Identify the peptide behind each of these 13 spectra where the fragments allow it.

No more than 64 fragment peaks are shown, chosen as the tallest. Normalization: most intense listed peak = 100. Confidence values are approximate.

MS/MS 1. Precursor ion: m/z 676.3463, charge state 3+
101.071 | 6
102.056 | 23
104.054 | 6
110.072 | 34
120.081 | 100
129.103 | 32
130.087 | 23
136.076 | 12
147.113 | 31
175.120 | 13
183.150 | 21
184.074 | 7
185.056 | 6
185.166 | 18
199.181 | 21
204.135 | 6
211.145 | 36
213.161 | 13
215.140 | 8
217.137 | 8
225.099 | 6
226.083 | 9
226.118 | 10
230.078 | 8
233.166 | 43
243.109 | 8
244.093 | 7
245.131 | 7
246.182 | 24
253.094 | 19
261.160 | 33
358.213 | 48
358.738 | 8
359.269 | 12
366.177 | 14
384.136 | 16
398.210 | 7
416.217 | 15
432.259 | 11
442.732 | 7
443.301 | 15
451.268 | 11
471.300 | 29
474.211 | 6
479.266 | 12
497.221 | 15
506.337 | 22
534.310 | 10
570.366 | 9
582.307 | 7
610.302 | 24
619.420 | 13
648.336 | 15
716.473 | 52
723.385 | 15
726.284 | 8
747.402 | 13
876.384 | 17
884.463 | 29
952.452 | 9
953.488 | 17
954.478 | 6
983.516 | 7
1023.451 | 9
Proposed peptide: ILDHMLNDDNEPLFLVK with an M+1 precursor
How sure: moderate, 70%
Runners-up: ILDHMLNDDN[+0.9840]EPLFLVK (very weak, 25%)
Organism: Neurospora crassa
Neutral mass: 2026.017 Da (M+1 peak)
Marked peaks for the leading candidate: imm(E) at 102.056, imm(M) at 104.054, imm(H) at 110.072, imm(F) at 120.081, y1-H2O at 129.103, y1-NH3 at 130.087, y1 at 147.113, a2 at 199.181, y2 at 246.182, PLF internal at 358.213, y6++ at 358.738, y3 at 359.269, LDH internal at 366.177, DHM internal at 384.136, a4 at 451.268, PLFL internal at 471.300, b4 at 479.266, LDHM internal at 497.221, y4 at 506.337, PLFLV internal at 570.366, a5 at 582.307, b5 at 610.302, y5 at 619.420, y6 at 716.473, b6 at 723.385, b8 at 952.452

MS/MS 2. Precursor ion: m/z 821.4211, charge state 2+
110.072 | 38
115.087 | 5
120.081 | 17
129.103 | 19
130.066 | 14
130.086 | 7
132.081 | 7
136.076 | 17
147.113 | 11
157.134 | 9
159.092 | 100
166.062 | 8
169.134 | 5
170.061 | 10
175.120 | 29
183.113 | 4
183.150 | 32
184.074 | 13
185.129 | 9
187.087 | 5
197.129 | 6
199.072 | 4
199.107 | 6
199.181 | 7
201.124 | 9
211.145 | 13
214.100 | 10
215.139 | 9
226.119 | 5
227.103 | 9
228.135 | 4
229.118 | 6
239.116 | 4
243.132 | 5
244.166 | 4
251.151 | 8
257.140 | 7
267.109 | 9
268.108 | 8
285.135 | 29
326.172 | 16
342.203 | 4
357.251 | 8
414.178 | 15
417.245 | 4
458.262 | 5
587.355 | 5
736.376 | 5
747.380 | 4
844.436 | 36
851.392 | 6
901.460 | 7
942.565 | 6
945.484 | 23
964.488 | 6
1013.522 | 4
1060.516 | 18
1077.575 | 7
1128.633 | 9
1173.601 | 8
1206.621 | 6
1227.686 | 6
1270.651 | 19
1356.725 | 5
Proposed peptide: ALWPLDTPC[+57.0215]AVIER with an M+1 precursor
How sure: very strong, 99%
PTMs: carbamidomethylation on C9
Elemental formula: C74H117N19O21S
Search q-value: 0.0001
Organism: Neurospora crassa
Neutral mass: 1640.828 Da (M+1 peak)
Marked peaks: a2 at 157.134, imm(W) at 159.092, y1 at 175.120, b2 at 185.129, PLD internal at 326.172, VIE internal at 342.203, y3 at 417.245, y5 at 587.355, y6 at 747.380, y7 at 844.436, y8 at 945.484, y9 at 1060.516, y10 at 1173.601, b11-H2O at 1206.621, y11 at 1270.651

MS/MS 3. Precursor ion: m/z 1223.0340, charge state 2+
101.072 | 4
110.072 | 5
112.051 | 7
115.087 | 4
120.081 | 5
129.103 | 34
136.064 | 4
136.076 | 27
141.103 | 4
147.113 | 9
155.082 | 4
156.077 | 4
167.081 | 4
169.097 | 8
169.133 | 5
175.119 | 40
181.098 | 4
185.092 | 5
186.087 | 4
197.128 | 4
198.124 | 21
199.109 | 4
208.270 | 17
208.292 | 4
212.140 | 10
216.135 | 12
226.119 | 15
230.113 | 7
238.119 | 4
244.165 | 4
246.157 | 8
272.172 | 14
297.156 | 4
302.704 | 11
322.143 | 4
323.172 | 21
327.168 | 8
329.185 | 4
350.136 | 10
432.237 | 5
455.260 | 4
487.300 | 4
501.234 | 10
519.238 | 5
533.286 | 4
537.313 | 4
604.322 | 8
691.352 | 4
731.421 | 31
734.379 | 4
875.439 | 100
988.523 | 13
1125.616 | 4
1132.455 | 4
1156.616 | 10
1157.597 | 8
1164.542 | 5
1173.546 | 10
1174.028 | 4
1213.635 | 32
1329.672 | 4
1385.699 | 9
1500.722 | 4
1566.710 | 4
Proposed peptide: SSSKEES[+79.9663]ENGDGPALPSSATWAR with an M+2 precursor
How sure: moderate, 75%
Runners-up: S[+79.9663]SSKEESENGDGPALPSSATWAR with an M+2 precursor (very weak, 15%)
Organism: Neurospora crassa
Neutral mass: 2444.053 Da (M+2 peak)
Marked peaks for the leading candidate: y1 at 175.119, GPA internal at 226.119, y2 at 246.157, y3 at 432.237, b5-H2O at 501.234, b5 at 519.238, y4 at 533.286, y5 at 604.322, y6 at 691.352, y8 at 875.439, y9 at 988.523, y11 at 1156.616, y12 at 1213.635

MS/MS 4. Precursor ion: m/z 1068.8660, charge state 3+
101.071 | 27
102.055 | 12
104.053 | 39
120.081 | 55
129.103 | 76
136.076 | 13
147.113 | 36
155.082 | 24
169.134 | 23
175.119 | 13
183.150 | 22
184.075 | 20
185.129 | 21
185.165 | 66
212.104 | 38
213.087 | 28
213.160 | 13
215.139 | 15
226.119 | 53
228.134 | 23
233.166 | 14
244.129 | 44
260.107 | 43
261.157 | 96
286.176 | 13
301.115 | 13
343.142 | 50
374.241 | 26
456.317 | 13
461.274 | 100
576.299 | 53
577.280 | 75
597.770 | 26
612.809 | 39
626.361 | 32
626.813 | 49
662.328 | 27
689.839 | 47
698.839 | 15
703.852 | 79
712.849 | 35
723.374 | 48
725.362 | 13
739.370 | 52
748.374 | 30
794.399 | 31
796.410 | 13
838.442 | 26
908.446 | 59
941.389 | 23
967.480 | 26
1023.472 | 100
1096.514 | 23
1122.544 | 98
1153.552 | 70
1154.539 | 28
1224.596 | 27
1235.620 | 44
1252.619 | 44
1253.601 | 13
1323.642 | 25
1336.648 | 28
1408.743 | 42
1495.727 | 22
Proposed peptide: VIQERPDEEGVATALMQTLVDNAFDSLNK with an M+1 precursor
How sure: strong, 90%
Runners-up: VIQERPDEEGVATALMQ[+0.9840]TLVDNAFDSLNK (very weak, 5%)
PTMs: none
Elemental formula: C137H223N37O49S
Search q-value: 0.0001
Organism: Neurospora crassa
Neutral mass: 3203.576 Da (M+1 peak)
Marked peaks for the leading candidate: imm(Q) at 101.071, imm(E) at 102.055, imm(M) at 104.053, imm(F) at 120.081, y1-H2O at 129.103, y1 at 147.113, AL internal at 185.129, a2 at 185.165, PD internal at 213.087, b2 at 213.160, TL internal at 215.139, LN internal at 228.134, y2-NH3 at 244.129, MQ internal at 260.107, y2 at 261.157, TAL internal at 286.176, DNA internal at 301.115, y3 at 374.241, y4 at 461.274, y5 at 576.299, b10++ at 577.280, b5 at 626.361, b11++ at 626.813, b12++ at 662.328, b13-H2O++ at 703.852, b13++ at 712.849, y6 at 723.374, b14-H2O++ at 739.370, b14++ at 748.374, y7 at 794.399, b15-NH3++ at 796.410, b7 at 838.442, y8 at 908.446, b8 at 967.480, y9 at 1023.472, b9 at 1096.514, y10 at 1122.544, b10 at 1153.552, y11 at 1235.620, b11 at 1252.619, b12 at 1323.642, b14 at 1495.727

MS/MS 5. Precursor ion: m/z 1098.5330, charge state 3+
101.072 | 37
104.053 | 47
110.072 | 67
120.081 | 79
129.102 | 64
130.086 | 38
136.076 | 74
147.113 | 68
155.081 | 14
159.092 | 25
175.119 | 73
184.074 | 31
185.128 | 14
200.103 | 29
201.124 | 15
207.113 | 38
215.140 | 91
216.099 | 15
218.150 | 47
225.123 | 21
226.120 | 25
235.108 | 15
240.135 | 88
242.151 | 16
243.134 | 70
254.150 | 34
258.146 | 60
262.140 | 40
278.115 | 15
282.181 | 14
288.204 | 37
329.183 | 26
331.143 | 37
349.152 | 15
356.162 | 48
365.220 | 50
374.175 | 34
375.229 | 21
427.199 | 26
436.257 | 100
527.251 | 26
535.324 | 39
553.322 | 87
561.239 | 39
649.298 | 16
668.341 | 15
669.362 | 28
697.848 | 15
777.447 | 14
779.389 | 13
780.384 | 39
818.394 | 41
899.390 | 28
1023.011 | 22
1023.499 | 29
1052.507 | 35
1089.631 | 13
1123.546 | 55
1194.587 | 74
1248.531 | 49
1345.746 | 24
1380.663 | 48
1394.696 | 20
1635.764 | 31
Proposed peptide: EIMAQAYGIYNAFLAPGSPC[+57.0215]ELNIDHQLR with an M+2 precursor
How sure: weak, 45%
Runners-up: EIMAQAYGIYN[+0.9840]AFLAPGSPC[+57.0215]ELNIDHQLR with an M+1 precursor (very weak, 35%); EIMAQ[+0.9840]AYGIYNAFLAPGSPC[+57.0215]ELNIDHQLR with an M+1 precursor (very weak, 10%)
Organism: Neurospora crassa
Neutral mass: 3292.577 Da (M+2 peak)
Marked peaks for the leading candidate: imm(Q) at 101.072, imm(M) at 104.053, imm(H) at 110.072, imm(F) at 120.081, imm(Y) at 136.076, y1 at 175.119, a2 at 215.140, b2-H2O at 225.123, APG internal at 226.120, b2 at 243.134, LAP internal at 282.181, y2 at 288.204, MAQ internal at 331.143, YNA internal at 349.152, b3-H2O at 356.162, b3 at 374.175, b4-H2O at 427.199, y4 at 553.322, y5 at 668.341, y11++ at 697.848, y14++ at 818.394, y11 at 1394.696

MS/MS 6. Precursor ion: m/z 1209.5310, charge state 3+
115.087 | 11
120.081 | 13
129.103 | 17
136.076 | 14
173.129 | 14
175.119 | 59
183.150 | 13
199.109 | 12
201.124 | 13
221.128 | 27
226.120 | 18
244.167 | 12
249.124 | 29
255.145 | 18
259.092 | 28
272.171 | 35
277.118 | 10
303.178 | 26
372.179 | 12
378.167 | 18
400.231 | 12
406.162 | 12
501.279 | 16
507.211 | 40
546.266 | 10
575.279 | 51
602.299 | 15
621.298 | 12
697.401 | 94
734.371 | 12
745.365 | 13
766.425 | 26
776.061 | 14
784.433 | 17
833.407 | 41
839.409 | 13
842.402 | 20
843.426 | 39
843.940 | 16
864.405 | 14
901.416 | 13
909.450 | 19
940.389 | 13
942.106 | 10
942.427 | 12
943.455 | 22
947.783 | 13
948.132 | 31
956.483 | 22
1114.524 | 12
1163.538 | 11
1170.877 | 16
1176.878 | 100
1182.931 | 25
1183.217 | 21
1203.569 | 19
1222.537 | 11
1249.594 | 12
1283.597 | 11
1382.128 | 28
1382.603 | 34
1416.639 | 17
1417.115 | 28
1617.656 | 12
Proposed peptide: SLNEEDDIDGDREEPETRPQPPQDS[+79.9663]PVTQPR
How sure: strong, 90%
PTMs: phosphorylation on S25
Elemental formula: C145H229N44O63P
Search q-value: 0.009
Organism: Neurospora crassa
Neutral mass: 3625.571 Da
Termini: one end was not made by the enzyme
Marked peaks: a2 at 173.129, y1 at 175.119, b2 at 201.124, PQ internal at 226.120, y2-NH3 at 255.145, EE internal at 259.092, y2 at 272.171, y3 at 400.231, y4 at 501.279, y6 at 697.401, y7-H3PO4 at 766.425, y7 at 864.405, y17-H3PO4++ at 956.483, parent-H3PO4+++ at 1176.878, y20-H2O++ at 1203.569, b14 at 1617.656

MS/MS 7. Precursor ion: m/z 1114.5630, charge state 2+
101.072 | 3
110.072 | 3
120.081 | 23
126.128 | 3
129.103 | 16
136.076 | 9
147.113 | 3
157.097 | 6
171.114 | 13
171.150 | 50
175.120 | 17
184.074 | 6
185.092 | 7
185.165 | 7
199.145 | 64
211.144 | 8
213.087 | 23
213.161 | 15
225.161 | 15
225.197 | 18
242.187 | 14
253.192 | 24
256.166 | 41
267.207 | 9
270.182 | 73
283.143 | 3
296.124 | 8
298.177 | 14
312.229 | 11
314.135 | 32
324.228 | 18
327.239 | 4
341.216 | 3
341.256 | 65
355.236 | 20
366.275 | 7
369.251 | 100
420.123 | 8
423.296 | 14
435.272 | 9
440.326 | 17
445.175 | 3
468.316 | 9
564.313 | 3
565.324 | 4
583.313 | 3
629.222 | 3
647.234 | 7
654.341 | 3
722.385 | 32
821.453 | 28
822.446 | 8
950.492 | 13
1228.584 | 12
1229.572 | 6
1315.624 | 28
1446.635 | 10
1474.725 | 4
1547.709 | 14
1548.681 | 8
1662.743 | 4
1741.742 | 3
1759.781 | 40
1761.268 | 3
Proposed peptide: VVLGVPDTMSDYEVGTEFLR with an M+1 precursor
How sure: strong, 90%
PTMs: none
Elemental formula: C99H155N23O33S
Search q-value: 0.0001
Organism: Neurospora crassa
Neutral mass: 2227.111 Da (M+1 peak)
Marked peaks: imm(F) at 120.081, GV-CO internal at 129.103, imm(Y) at 136.076, GV internal at 157.097, LG internal at 171.114, a2 at 171.150, y1 at 175.120, PD-CO internal at 185.092, VL-CO internal at 185.165, b2 at 199.145, PD internal at 213.087, VL internal at 213.161, VLG internal at 270.182, PDT-H2O internal at 296.124, b3 at 312.229, PDT internal at 314.135, a4 at 341.256, b4 at 369.251, y3 at 435.272, a5 at 440.326, PDTM internal at 445.175, b5 at 468.316, y4 at 564.313, PDTMSD internal at 647.234, y6 at 722.385, y7 at 821.453, y8 at 950.492, y10 at 1228.584, y11 at 1315.624, y12 at 1446.635, y13 at 1547.709, y14 at 1662.743, y15 at 1759.781

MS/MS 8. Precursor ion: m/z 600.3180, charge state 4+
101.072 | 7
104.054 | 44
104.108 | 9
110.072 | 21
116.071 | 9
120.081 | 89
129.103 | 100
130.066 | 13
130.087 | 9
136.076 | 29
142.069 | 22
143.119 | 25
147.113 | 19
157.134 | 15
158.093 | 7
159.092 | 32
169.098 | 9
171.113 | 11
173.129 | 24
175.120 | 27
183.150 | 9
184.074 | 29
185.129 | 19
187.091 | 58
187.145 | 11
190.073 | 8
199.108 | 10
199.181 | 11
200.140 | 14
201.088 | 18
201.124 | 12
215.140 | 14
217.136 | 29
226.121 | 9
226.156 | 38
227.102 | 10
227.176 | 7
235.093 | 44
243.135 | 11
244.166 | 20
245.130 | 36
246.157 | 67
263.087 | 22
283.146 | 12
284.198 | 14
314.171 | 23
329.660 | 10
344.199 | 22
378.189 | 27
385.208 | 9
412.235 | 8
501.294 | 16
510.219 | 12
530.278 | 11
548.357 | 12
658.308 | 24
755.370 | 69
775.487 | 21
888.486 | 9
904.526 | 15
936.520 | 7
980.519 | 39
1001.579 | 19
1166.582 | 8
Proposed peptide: MMIAELAKPFVWPKPPAEDAR with an M+1 precursor
How sure: strong, 90%
PTMs: none
Elemental formula: C111H173N27O28S2
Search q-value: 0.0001
Organism: Neurospora crassa
Neutral mass: 2397.243 Da (M+1 peak)
Marked peaks: imm(M) at 104.054, imm(F) at 120.081, y1-NH3 at 158.093, imm(W) at 159.092, y1 at 175.120, a2 at 235.093, y2 at 246.157, b2 at 263.087, IAE internal at 314.171, y6++ at 329.660, PFV internal at 344.199, y7++ at 378.189, AELA internal at 385.208, WPK internal at 412.235, PPAED internal at 510.219, PFVW internal at 530.278, y6 at 658.308, y7 at 755.370, y9 at 980.519, y10 at 1166.582

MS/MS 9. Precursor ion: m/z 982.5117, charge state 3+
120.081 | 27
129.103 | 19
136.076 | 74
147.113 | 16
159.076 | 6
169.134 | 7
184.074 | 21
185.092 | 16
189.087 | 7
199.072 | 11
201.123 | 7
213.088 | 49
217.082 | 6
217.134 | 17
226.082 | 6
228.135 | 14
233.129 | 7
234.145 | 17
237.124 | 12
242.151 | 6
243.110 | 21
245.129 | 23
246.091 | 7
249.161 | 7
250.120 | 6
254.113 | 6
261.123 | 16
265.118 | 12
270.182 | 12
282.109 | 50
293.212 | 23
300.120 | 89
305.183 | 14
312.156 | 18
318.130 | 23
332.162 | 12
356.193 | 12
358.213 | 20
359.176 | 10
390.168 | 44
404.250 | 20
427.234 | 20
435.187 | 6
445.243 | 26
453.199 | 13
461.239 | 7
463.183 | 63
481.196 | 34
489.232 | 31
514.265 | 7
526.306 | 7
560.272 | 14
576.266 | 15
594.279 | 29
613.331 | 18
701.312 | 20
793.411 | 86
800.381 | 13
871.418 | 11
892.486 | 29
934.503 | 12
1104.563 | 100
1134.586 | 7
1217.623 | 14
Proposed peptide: DTTYIISPFLSVLNYIPDVPYEVASK with an M+1 precursor
How sure: moderate, 80%
Runners-up: DTTYIISPFLSVLN[+0.9840]YIPDVPYEVASK (very weak, 10%)
Organism: Neurospora crassa
Neutral mass: 2944.513 Da (M+1 peak)
Marked peaks for the leading candidate: imm(F) at 120.081, y1-H2O at 129.103, imm(Y) at 136.076, y1 at 147.113, AS internal at 159.076, SP internal at 185.092, a2 at 189.087, b2-H2O at 199.072, IS internal at 201.123, PD internal at 213.088, b2 at 217.082, PF-CO internal at 217.134, LN internal at 228.135, PY-CO internal at 233.129, y2 at 234.145, TY-CO internal at 237.124, PF internal at 245.129, PY internal at 261.123, TY internal at 265.118, b3-H2O at 300.120, y3 at 305.183, PDV internal at 312.156, b3 at 318.130, SPF internal at 332.162, PFL internal at 358.213, PYE internal at 390.168, y4 at 404.250, ISPF internal at 445.243, a4 at 453.199, b4-H2O at 463.183, b4 at 481.196, YIPD internal at 489.232, PYEVA internal at 560.272, b5-H2O at 576.266, b5 at 594.279, PDVPYE internal at 701.312, y7 at 793.411, y8 at 892.486, y10 at 1104.563

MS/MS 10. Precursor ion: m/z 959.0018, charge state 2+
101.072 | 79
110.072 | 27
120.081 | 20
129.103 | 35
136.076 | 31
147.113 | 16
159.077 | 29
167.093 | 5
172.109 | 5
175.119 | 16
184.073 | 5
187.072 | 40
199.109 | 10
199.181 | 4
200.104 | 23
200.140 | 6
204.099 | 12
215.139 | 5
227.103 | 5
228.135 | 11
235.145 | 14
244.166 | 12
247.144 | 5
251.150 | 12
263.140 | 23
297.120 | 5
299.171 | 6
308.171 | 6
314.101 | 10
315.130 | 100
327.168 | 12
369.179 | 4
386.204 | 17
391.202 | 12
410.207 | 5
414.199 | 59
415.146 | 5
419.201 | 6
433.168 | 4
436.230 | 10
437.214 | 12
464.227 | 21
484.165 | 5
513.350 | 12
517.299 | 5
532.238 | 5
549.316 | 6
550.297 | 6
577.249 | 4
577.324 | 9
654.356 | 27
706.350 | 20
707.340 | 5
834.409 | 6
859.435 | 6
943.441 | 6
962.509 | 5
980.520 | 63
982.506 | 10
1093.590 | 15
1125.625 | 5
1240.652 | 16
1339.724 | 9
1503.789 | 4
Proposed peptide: DAQVYVFLPTQHLEQK with an M+1 precursor
How sure: very strong, 99%
PTMs: none
Elemental formula: C88H134N22O26
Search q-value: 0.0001
Organism: Neurospora crassa
Neutral mass: 1915.989 Da (M+1 peak)
Marked peaks: imm(Q) at 101.072, imm(H) at 110.072, imm(F) at 120.081, y1-H2O at 129.103, imm(Y) at 136.076, y1 at 147.113, a2 at 159.077, AQ-CO internal at 172.109, b2 at 187.072, PT internal at 199.109, AQ internal at 200.104, QV-CO internal at 200.140, QV internal at 228.135, VY-CO internal at 235.145, VF internal at 247.144, HL internal at 251.150, VY internal at 263.140, b3-H2O at 297.120, AQV internal at 299.171, b3 at 315.130, PTQ internal at 327.168, y3-H2O at 386.204, YVF internal at 410.207, b4 at 414.199, PTQH internal at 464.227, y4 at 517.299, y5 at 654.356, PTQHLE internal at 706.350, y8-H2O at 962.509, y8 at 980.520, y9 at 1093.590, y10 at 1240.652, y11 at 1339.724

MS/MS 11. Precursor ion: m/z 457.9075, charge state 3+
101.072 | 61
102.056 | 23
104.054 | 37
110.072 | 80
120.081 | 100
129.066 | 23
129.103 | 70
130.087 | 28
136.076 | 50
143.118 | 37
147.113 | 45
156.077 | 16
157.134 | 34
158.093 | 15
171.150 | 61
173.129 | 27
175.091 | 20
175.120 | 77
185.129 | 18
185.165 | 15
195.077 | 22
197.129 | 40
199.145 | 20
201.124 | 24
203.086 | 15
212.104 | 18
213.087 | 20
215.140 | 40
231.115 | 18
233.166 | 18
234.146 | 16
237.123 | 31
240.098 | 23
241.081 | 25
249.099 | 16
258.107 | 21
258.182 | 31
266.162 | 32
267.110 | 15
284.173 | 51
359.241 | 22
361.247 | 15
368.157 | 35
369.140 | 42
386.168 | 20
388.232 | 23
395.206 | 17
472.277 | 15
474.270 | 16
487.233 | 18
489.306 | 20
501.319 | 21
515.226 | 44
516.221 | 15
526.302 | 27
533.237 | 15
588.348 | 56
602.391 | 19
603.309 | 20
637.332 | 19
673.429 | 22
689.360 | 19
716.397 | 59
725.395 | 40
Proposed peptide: QEQFIAQLEHK with an M+1 precursor
How sure: very strong, 99%
PTMs: none
Elemental formula: C61H95N17O19
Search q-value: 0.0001
Organism: Neurospora crassa
Neutral mass: 1370.701 Da (M+1 peak)
Marked peaks: a1 at 101.072, imm(E) at 102.056, imm(H) at 110.072, imm(F) at 120.081, y1-H2O at 129.103, y1-NH3 at 130.087, y1 at 147.113, b2-H2O at 240.098, b2-NH3 at 241.081, b2 at 258.107, y2-H2O at 266.162, y2 at 284.173, b3-H2O at 368.157, b3-NH3 at 369.140, b3 at 386.168, y3-H2O at 395.206, b4-H2O at 515.226, y4 at 526.302, b4 at 533.237, y5-NH3 at 637.332, y6 at 725.395

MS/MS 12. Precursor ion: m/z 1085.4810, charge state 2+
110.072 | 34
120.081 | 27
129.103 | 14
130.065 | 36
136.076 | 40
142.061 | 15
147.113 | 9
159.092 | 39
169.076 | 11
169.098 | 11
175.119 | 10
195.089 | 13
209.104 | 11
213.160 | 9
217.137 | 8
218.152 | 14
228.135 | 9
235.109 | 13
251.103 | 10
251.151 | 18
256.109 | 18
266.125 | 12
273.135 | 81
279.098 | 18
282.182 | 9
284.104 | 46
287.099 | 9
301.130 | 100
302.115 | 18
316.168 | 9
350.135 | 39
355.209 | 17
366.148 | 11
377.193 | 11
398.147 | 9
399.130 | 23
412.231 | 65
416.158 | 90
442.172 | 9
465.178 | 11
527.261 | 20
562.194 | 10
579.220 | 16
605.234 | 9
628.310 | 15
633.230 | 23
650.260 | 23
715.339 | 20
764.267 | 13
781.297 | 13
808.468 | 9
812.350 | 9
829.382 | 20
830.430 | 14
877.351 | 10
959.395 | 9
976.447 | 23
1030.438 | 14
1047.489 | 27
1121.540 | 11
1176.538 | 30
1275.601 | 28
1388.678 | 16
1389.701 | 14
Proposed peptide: NWDYAMLVEAFNSTDGHAK with an M+1 precursor
How sure: very strong, 99%
PTMs: none
Elemental formula: C96H137N25O31S
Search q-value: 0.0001
Organism: Neurospora crassa
Neutral mass: 2168.947 Da (M+1 peak)
Marked peaks: imm(H) at 110.072, imm(F) at 120.081, y1-H2O at 129.103, imm(Y) at 136.076, y1 at 147.113, imm(W) at 159.092, GH internal at 195.089, HA internal at 209.104, LV internal at 213.160, y2 at 218.152, YA internal at 235.109, DY-CO internal at 251.103, GHA internal at 266.125, a2 at 273.135, DY internal at 279.098, b2-NH3 at 284.104, b2 at 301.130, WD internal at 302.115, AML internal at 316.168, DYA internal at 350.135, y3 at 355.209, YAM internal at 366.148, b3-H2O at 398.147, b3-NH3 at 399.130, y4 at 412.231, b3 at 416.158, WDY internal at 465.178, y5 at 527.261, b4-NH3 at 562.194, b4 at 579.220, y6 at 628.310, b5-NH3 at 633.230, b5 at 650.260, y7 at 715.339, b6-NH3 at 764.267, b6 at 781.297, y8-NH3 at 812.350, y8 at 829.382, b7-NH3 at 877.351, y9 at 976.447, y10 at 1047.489, y11 at 1176.538, y12 at 1275.601, y13 at 1388.678

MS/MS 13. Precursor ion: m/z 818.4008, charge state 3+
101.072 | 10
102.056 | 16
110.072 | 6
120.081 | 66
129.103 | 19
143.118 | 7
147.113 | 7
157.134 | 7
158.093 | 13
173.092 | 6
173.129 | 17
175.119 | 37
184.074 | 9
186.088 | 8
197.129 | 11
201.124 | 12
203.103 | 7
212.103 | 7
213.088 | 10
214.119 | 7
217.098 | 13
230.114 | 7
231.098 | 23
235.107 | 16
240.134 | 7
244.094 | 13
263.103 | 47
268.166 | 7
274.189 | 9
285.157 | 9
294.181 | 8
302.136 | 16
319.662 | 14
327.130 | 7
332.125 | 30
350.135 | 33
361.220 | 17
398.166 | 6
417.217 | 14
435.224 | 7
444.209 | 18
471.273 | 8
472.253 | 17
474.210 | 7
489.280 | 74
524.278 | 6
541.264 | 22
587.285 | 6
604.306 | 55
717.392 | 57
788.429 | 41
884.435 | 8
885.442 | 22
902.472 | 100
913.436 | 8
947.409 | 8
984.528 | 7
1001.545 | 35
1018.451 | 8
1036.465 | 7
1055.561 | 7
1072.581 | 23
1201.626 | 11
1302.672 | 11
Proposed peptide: FDSLSADQTALTEAVNALDQSVR with an M+2 precursor
How sure: very strong, 99%
PTMs: none
Elemental formula: C103H167N29O40
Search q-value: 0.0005
Organism: Neurospora crassa
Neutral mass: 2452.181 Da (M+2 peak)
Marked peaks: imm(Q) at 101.072, imm(E) at 102.056, imm(F) at 120.081, y1-NH3 at 158.093, TA internal at 173.092, SL-CO internal at 173.129, y1 at 175.119, NA internal at 186.088, SL internal at 201.124, TE-CO internal at 203.103, QT-H2O internal at 212.103, TE-H2O internal at 213.088, VN internal at 214.119, QT internal at 230.114, TE internal at 231.098, a2 at 235.107, DQ internal at 244.094, b2 at 263.103, y2 at 274.189, AVN internal at 285.157, TEA internal at 302.136, b3-H2O at 332.125, b3 at 350.135, y3 at 361.220, LDQS internal at 444.209, y4-H2O at 471.273, y4-NH3 at 472.253, y4 at 489.280, y5-NH3 at 587.285, y5 at 604.306, y6 at 717.392, y7 at 788.429, y8-NH3 at 885.442, y8 at 902.472, b9-H2O at 947.409, y9-NH3 at 984.528, y9 at 1001.545, b10-H2O at 1018.451, b10 at 1036.465, y10-NH3 at 1055.561, y10 at 1072.581, y11 at 1201.626, y12 at 1302.672

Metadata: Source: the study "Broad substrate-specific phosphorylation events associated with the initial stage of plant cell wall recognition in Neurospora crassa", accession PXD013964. The sample was obtained from Neurospora crassa. Proteins were cut into peptides with trypsin. Tandem mass spectra were obtained on Q Exactive.